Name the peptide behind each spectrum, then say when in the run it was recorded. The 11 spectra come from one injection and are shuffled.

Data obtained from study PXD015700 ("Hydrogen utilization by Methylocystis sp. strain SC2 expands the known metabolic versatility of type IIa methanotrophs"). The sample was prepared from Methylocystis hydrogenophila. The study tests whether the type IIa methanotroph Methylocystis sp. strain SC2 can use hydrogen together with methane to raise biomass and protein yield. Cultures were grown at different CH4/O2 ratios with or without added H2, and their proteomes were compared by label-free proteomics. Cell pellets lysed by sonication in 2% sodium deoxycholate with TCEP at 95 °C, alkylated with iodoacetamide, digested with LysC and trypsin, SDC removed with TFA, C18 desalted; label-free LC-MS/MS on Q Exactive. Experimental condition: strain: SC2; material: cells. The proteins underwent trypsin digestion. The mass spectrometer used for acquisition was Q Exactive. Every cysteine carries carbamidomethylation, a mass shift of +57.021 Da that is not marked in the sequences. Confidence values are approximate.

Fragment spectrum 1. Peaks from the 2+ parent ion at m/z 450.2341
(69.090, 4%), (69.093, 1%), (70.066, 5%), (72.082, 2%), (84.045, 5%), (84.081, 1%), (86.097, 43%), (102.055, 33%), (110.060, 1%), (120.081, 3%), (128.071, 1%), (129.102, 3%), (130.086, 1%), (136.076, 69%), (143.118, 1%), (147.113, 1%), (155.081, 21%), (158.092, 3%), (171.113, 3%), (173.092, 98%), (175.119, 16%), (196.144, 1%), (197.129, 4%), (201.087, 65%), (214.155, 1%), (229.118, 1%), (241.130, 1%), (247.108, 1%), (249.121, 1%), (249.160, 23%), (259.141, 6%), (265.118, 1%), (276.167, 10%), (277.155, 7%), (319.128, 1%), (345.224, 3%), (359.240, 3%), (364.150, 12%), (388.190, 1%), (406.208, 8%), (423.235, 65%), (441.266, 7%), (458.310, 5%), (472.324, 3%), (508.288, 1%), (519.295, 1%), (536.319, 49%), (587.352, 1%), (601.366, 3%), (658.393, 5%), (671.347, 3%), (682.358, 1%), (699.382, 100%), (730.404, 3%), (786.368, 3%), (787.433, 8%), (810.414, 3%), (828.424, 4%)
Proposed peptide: AEYLFTR (prob. 99%)
Peaks accounted for: 699.382 y5, 173.092 a2, 136.076 immonium Y, 423.235 y3, 201.087 b2, 536.319 y4, 86.097 immonium L/I, 102.055 immonium E, 249.160 internal-YL-CO, 175.119 y1, 364.150 b3, 276.167 y2, 406.208 y3-NH3, 277.155 internal-YL, 259.141 y2-NH3, 84.045 immonium E-H2O, 828.424 y6, 810.414 y6-H2O, 120.081 immonium F, 158.092 y1-NH3, 682.358 y5-NH3, 519.295 y4-NH3, 249.121 internal-FT
Recorded at 47.6 min

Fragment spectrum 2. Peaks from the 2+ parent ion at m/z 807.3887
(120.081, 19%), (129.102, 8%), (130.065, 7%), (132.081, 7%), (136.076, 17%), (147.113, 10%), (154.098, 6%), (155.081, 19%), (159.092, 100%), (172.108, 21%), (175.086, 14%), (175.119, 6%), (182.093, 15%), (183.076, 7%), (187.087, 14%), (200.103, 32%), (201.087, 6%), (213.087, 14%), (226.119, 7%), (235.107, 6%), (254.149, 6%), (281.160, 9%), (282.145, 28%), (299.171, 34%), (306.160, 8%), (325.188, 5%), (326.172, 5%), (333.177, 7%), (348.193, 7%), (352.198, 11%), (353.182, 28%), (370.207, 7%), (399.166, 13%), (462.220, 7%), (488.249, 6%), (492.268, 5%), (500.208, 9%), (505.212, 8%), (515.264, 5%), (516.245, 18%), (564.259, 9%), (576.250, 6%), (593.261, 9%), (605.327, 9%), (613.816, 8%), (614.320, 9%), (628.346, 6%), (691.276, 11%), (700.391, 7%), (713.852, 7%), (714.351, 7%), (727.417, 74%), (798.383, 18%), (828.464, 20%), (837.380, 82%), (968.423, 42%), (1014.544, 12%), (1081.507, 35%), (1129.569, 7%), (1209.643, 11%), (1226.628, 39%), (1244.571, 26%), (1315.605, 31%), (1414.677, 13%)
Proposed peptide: QAVAYLMPFMEADK (prob. 99%)
Peaks accounted for: 837.380 y7, 968.423 y8, 1081.507 y9, 299.171 b3, 200.103 b2, 1315.605 y11, 282.145 b3-NH3, 353.182 b4-NH3, 1244.571 y10, 172.108 a2, 120.081 immonium F, 516.245 b5-NH3, 798.383 prec-H2O²⁺, 136.076 immonium Y, 182.093 b2-H2O, 1414.677 y12, 691.276 internal-PFMEAD, 352.198 b4-H2O, 147.113 y1, 593.261 y5, 281.160 b3-H2O, 505.212 internal-PFME, 129.102 y1-H2O, 333.177 y3, 183.076 b2-NH3, 348.193 internal-AYL, 462.220 y4, 370.207 b4, 628.346 b6-H2O, 235.107 internal-AY, 201.087 internal-EA, 576.250 internal-PFMEA, 515.264 b5-H2O
Recorded at 95.8 min

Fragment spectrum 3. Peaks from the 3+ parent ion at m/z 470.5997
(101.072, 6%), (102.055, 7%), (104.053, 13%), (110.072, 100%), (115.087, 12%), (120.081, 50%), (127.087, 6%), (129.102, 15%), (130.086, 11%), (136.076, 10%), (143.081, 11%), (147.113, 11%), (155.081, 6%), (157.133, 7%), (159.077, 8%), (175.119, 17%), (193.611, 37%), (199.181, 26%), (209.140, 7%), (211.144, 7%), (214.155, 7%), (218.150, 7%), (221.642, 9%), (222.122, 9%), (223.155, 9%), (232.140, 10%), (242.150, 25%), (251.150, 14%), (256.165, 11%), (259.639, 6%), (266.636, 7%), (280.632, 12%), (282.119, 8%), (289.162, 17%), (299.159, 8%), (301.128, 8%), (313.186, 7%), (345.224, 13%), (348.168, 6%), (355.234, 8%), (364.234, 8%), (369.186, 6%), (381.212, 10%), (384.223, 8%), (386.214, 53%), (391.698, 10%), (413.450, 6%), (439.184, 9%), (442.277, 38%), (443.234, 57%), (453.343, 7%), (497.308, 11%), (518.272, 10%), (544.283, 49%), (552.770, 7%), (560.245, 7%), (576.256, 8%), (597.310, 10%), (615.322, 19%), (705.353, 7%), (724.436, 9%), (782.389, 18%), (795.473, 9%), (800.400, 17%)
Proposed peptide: AALQLLGGAATGPGGR (prob. 99%)
Peaks accounted for: 443.234 y5, 386.214 y4, 544.283 y6, 193.611 y4²⁺, 242.150 internal-LQ, 615.322 y7, 782.389 y10-H2O, 175.119 y1, 289.162 y3, 800.400 y10, 115.087 a2, 497.308 b5, 143.081 b2, 256.165 b3, 391.698 y10-H2O²⁺, 597.310 y7-H2O, 232.140 y2, 724.436 b8, 222.122 y5²⁺, 795.473 b9, 384.223 b4, 355.234 internal-LQL, 299.159 y7-H2O²⁺, 159.077 internal-TG, 313.186 internal-ALQ, 214.155 internal-LQ-CO, 127.087 internal-GP-CO, 101.072 immonium Q, 155.081 internal-GP, 369.186 y4-NH3
Likely also present: SGHFFFNEPIGR (3+, m/z 469.90): 282.119 b3, 345.224 y3, 442.277 y4, 576.256 b5
Recorded at 65.4 min

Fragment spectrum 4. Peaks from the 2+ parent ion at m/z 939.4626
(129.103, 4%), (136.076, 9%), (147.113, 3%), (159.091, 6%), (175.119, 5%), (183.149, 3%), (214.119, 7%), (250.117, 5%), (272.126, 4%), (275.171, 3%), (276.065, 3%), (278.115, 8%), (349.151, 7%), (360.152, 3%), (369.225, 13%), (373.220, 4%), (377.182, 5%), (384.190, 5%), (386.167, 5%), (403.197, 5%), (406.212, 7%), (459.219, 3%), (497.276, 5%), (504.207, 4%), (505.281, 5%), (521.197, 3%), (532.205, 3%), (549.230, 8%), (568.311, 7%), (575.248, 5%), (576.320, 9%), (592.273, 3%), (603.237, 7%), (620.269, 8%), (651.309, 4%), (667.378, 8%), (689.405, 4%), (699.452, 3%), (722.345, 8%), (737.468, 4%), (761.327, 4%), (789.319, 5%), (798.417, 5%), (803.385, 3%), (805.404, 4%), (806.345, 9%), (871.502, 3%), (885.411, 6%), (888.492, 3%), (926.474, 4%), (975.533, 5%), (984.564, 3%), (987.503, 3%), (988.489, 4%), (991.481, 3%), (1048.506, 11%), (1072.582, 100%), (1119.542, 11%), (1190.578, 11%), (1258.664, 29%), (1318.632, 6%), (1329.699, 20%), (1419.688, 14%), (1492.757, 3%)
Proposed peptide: GDVNYAWPSAQIAVMGAK (prob. 99%)
Peaks accounted for: 1072.582 y11, 1258.664 y12, 1329.699 y13, 576.320 y6, 806.345 b7, 136.076 immonium Y, 278.115 internal-NY, 549.230 b5, 620.269 b6, 603.237 b6-NH3, 214.119 internal-VN, 406.212 y4, 349.151 internal-NYA, 568.311 internal-PSAQIA, 159.091 immonium W, 386.167 b4, 384.190 internal-PSAQ, 505.281 y5, 975.533 y10, 497.276 internal-PSAQI, 789.319 b7-NH3, 250.117 internal-NY-CO, 377.182 internal-VNY, 689.405 y7, 129.103 y1-H2O, 272.126 b3, 1492.757 y14, 275.171 y3, 592.273 a6, 532.205 b5-NH3, 147.113 y1, 888.492 y9
Recorded at 84.9 min

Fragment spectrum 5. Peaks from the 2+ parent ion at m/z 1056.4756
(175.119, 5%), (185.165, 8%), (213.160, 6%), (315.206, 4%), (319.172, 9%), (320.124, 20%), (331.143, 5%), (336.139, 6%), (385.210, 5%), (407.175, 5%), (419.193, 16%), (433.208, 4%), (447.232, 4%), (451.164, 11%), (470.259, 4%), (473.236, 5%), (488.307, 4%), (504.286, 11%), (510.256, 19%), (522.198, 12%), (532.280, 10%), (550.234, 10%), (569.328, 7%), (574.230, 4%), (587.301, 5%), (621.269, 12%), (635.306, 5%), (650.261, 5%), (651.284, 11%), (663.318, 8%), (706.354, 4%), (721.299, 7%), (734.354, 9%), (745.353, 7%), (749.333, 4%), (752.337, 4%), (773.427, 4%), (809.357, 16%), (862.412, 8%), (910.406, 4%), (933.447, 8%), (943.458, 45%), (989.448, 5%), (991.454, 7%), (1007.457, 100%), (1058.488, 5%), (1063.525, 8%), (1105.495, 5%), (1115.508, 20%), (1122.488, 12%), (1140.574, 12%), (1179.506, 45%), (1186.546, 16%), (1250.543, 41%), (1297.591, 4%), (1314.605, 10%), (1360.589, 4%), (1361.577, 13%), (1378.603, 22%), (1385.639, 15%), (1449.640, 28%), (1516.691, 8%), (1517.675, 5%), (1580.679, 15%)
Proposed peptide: VIDGFMAQAGDPTGTGM[Oxidation]QGSR (prob. 99%)
Peaks accounted for: 1007.457 y10, 943.458 y10-CH4SO, 1179.506 y12, 1250.543 y13, 1449.640 y15, 1378.603 y14, 320.124 internal-DGF, 1115.508 y12-CH4SO, 1186.546 y13-CH4SO, 809.357 y8, 1385.639 y15-CH4SO, 1580.679 y16, 1361.577 y14-NH3, 1122.488 y11, 451.164 internal-DGFM, 651.284 y6, 532.280 b5, 1314.605 y14-CH4SO, 734.354 b7, 319.172 y3, 933.447 b9, 862.412 b8, 185.165 a2, 663.318 b6, 1516.691 y16-CH4SO, 213.160 b2, 336.139 internal-GFM, 175.119 y1, 385.210 b4, 407.175 internal-GFMA, 331.143 internal-MAQ, 1058.488 y11-CH4SO, 1105.495 b11, 989.448 y10-H2O, 752.337 y7, 1360.589 y14-H2O, 433.208 internal-IDGF, 447.232 y4, 910.406 y9
Recorded at 59.2 min

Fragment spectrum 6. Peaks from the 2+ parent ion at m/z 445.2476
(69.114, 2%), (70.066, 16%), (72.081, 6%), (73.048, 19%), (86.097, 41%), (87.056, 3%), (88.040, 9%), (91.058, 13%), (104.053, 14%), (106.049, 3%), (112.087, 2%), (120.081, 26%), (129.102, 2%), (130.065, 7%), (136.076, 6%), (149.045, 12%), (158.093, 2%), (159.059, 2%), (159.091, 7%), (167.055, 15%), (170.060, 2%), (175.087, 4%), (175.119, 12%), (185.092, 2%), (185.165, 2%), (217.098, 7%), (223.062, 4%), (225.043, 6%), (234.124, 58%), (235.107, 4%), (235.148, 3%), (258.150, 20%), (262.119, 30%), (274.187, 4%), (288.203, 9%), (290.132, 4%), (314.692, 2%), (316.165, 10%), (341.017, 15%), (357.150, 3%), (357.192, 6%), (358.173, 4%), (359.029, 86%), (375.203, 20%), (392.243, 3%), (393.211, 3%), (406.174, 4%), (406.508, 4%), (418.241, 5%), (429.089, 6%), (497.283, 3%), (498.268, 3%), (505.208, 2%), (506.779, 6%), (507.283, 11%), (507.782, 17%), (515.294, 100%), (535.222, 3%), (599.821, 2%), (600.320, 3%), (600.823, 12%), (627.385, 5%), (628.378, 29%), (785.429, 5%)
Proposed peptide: NFLPSVGR (prob. 95%)
Peaks accounted for: 515.294 y5, 234.124 a2, 86.097 immonium L/I, 262.119 b2, 628.378 y6, 120.081 immonium F, 375.203 b3, 258.150 y5²⁺, 70.066 immonium P, 175.119 y1, 72.081 immonium V, 357.192 b3-H2O, 418.241 y4, 358.173 b3-NH3, 498.268 y5-NH3, 87.056 a1, 497.283 y5-H2O, 314.692 y6²⁺, 112.087 immonium R-NH3, 158.093 y1-NH3, 185.092 internal-PS
Recorded at 55.5 min

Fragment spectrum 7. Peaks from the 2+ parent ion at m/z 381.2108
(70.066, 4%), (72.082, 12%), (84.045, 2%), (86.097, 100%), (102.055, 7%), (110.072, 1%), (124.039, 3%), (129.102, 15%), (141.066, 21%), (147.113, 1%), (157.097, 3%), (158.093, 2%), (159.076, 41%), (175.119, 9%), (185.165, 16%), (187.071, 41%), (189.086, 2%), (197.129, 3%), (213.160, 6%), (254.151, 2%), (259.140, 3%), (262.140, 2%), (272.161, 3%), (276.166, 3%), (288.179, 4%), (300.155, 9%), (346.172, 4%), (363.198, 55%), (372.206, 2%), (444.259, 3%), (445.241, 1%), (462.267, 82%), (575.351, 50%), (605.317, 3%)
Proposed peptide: GEIVSTR (prob. 99%)
Peaks accounted for: 86.097 immonium L/I, 462.267 y4, 363.198 y3, 575.351 y5, 159.076 a2, 187.071 b2, 185.165 internal-IV-CO, 72.082 immonium V, 300.155 b3, 175.119 y1, 102.055 immonium E, 213.160 internal-IV, 288.179 y5²⁺, 346.172 y3-NH3, 276.166 y2, 272.161 a3, 259.140 y2-NH3, 444.259 y4-H2O, 158.093 y1-NH3, 84.045 immonium E-H2O, 189.086 internal-ST, 372.206 prec-H2O²⁺, 445.241 y4-NH3
Recorded at 17.8 min

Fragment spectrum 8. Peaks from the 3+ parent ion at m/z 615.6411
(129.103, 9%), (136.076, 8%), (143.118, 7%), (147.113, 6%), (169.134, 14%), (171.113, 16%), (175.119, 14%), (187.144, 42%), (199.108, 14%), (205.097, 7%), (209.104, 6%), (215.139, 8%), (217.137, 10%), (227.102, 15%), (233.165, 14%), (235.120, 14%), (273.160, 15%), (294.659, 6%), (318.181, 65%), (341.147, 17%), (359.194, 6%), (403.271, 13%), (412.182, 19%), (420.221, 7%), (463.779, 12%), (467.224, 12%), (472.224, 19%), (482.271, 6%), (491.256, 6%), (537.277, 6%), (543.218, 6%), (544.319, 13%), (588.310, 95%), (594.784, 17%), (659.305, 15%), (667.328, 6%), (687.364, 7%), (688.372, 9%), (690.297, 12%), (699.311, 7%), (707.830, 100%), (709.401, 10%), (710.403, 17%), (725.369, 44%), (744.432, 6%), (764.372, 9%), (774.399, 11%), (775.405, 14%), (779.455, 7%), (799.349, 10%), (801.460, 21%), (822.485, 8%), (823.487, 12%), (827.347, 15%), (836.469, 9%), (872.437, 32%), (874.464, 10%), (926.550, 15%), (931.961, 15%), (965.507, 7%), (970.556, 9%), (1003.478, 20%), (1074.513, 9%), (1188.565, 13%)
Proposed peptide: LGFLPENAMFHPASTGR (prob. 99%)
Peaks accounted for: 707.830 y13²⁺, 588.310 y6, 318.181 b3, 725.369 y7, 872.437 y8, 1003.478 y9, 412.182 internal-PENA, 594.784 y11²⁺, 341.147 internal-PEN, 171.113 b2, 227.102 internal-PE, 659.305 y12²⁺, 235.120 internal-HP, 199.108 internal-PE-CO, 175.119 y1, 1188.565 y11, 690.297 internal-PENAMF, 1074.513 y10, 764.372 y14²⁺, 699.311 y13-NH3²⁺, 420.221 y4, 205.097 internal-GF, 143.118 a2, 294.659 y6²⁺, 491.256 y5
Recorded at 80.4 min

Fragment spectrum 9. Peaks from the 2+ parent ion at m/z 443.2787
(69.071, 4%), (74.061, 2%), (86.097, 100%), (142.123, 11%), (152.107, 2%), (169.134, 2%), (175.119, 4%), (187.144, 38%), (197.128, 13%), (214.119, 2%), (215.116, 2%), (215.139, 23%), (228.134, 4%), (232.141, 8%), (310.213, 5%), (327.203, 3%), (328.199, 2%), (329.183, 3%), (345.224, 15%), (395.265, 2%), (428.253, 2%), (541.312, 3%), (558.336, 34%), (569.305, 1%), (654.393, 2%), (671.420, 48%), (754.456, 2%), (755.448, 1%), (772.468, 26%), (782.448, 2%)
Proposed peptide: ITLNVIGR (prob. 99%)
Peaks accounted for: 86.097 immonium L/I, 671.420 y6, 187.144 a2, 558.336 y5, 772.468 y7, 215.139 b2, 345.224 y3, 197.128 b2-H2O, 232.141 y2, 310.213 b3-H2O, 228.134 internal-LN, 175.119 y1, 541.312 y5-NH3, 329.183 internal-TLN, 327.203 internal-LNV, 428.253 internal-TLNV, 754.456 y7-H2O, 214.119 internal-NV, 654.393 y6-NH3, 74.061 immonium T, 215.116 y2-NH3, 328.199 y3-NH3, 755.448 y7-NH3
Recorded at 60.2 min

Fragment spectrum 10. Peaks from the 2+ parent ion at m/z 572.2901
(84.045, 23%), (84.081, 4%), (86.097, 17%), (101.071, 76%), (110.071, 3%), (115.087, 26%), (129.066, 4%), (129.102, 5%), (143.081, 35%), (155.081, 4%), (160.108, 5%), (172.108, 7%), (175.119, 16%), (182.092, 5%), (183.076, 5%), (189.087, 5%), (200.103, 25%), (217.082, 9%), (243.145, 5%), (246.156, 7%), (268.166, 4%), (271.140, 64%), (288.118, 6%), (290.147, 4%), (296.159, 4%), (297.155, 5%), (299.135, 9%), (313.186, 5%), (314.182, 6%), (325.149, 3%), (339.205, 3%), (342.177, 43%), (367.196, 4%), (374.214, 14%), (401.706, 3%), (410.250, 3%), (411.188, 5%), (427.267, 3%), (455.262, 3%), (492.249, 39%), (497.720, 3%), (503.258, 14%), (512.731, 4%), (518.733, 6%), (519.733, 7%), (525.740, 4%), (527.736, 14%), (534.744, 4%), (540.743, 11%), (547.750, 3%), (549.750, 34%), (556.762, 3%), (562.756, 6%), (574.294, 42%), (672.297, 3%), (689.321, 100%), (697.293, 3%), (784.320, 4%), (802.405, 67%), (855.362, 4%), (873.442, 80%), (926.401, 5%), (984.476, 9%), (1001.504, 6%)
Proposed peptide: AAQAIDAEQAR (prob. 99%)
Peaks accounted for: 689.321 y6, 873.442 y8, 101.071 immonium Q, 802.405 y7, 271.140 b3, 342.177 b4, 574.294 y5, 492.249 y9-H2O²⁺, 143.081 b2, 115.087 a2, 200.103 internal-AQ, 84.045 immonium E-H2O, 86.097 immonium L/I, 175.119 y1, 374.214 y3, 503.258 y4, 984.476 y9-NH3, 246.156 y2, 172.108 internal-AQ-CO, 1001.504 y9, 314.182 a4, 243.145 a3, 313.186 internal-QAI, 427.267 a5, 455.262 b5, 672.297 y6-NH3, 401.706 y7²⁺, 325.149 b4-NH3
Recorded at 20.3 min

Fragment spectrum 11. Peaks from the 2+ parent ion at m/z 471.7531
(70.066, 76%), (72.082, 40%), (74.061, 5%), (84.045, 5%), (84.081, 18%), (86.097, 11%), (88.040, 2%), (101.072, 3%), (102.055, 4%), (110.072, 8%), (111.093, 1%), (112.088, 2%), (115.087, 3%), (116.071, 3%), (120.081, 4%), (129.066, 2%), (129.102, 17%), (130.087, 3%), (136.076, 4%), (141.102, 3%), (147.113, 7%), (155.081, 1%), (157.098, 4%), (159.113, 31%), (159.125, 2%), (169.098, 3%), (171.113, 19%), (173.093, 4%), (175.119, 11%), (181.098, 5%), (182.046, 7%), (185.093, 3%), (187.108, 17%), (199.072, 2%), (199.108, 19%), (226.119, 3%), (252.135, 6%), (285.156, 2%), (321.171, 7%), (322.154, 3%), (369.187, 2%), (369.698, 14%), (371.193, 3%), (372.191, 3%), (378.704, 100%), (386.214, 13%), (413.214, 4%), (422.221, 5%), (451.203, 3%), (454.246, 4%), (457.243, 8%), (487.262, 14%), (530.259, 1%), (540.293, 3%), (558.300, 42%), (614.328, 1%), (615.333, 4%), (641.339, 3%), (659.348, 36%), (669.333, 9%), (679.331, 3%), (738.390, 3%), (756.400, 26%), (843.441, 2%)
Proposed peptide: VSPTATPNR (prob. 99%)
Peaks accounted for: 378.704 y7²⁺, 70.066 immonium P, 558.300 y5, 72.082 immonium V, 659.348 y6, 159.113 a2, 756.400 y7, 199.108 internal-PT, 171.113 internal-PT-CO, 187.108 b2, 487.262 y4, 369.698 y7-H2O²⁺, 386.214 y3, 175.119 y1, 321.171 y6-H2O²⁺, 422.221 y8²⁺, 74.061 immonium T, 181.098 internal-PT-H2O, 413.214 y8-H2O²⁺, 173.093 internal-TA, 157.098 internal-SP-CO, 185.093 internal-SP, 371.193 internal-PTAT, 540.293 y5-H2O, 641.339 y6-H2O, 738.390 y7-H2O, 169.098 b2-H2O, 112.088 immonium R-NH3, 369.187 y3-NH3, 155.081 internal-TA-H2O
Recorded at 14.7 min